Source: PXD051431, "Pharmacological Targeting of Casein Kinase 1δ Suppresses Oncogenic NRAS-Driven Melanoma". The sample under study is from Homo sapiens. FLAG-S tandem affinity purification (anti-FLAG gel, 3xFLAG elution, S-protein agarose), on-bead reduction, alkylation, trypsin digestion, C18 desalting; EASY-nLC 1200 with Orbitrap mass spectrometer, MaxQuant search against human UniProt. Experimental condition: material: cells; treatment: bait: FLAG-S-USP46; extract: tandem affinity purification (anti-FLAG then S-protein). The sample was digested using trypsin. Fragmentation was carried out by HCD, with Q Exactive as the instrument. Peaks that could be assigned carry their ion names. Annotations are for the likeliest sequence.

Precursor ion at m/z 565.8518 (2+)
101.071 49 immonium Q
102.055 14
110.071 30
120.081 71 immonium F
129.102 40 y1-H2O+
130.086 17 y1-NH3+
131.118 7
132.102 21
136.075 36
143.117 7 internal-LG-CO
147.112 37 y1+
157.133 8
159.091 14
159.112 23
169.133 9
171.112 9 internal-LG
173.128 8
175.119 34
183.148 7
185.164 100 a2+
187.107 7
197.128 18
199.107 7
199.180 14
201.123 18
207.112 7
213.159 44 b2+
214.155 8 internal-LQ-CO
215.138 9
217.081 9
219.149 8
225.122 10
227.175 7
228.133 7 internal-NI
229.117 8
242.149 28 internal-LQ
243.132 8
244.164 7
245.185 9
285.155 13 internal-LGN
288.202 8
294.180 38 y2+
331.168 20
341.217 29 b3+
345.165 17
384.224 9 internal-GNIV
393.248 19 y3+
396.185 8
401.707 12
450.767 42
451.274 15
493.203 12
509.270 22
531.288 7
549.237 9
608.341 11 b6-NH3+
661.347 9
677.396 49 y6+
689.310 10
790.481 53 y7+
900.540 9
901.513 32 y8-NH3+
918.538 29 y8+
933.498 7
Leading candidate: VLQLGNIVFK
Match probability: 0.99
Other contenders: n/a
Formula: C54H91N13O13
Calculated monoisotopic mass: 1129.6859 Da
Precursor error: +2.8 ppm
Intensity explained: 55%
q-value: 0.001
Measured neutral mass: 1129.689 Da
Specificity: one end was not made by the enzyme